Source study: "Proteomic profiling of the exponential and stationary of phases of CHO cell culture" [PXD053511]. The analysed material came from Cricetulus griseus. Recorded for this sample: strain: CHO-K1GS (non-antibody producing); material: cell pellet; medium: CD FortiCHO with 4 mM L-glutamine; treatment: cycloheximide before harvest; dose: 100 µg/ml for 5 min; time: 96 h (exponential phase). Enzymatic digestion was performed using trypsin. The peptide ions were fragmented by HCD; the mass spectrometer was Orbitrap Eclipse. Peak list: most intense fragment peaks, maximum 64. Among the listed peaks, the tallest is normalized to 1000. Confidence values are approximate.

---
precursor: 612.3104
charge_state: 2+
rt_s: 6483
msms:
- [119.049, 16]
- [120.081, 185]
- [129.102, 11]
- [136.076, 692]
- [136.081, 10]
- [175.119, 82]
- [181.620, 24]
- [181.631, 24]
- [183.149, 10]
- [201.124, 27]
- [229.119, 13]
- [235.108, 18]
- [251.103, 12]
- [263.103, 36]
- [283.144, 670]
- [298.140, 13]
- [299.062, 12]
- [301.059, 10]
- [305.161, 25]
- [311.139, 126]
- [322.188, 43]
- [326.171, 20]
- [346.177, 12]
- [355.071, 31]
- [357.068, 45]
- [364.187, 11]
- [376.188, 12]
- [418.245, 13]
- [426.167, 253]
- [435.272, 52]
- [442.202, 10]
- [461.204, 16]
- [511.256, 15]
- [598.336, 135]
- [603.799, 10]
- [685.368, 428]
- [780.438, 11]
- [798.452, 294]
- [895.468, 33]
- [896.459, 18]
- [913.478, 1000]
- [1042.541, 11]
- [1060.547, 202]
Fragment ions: {"175.119": "y1 +R", "322.188": "y2 +F", "435.272": "y3 +L", "598.336": "y4 +Y", "685.368": "y5 +S", "798.452": "y6 +L", "913.478": "y7 +D", "1060.547": "y8 +F", "311.139": "b2 +YF", "426.167": "b3 +D", "305.161": "y2-NH3", "418.245": "y3-NH3", "780.438": "y6-H2O", "895.468": "y7-H2O", "896.459": "y7-NH3", "1042.541": "y8-H2O", "283.144": "a2", "603.799": "parent-NH3^2+", "201.124": "internal LS", "229.119": "internal DL", "235.108": "internal FD-CO", "251.103": "internal SY", "263.103": "internal FD", "346.177": "internal LSY-H2O", "364.187": "internal LSY", "376.188": "internal FDL", "511.256": "internal SYLF", "120.081": "imm(F)", "136.076": "imm(Y)"}
Peptide call: YFDLSYLFR (prob. 0.99)
Modifications: none
Molecular formula: C61H82N12O15
Error: +3.3 ppm
From protein: Leucine-rich PPR motif-containing protein, mitochondrial (Lrpprc, G3GV47)
Location: 1213-1221
Neutral mass: 1222.606 Da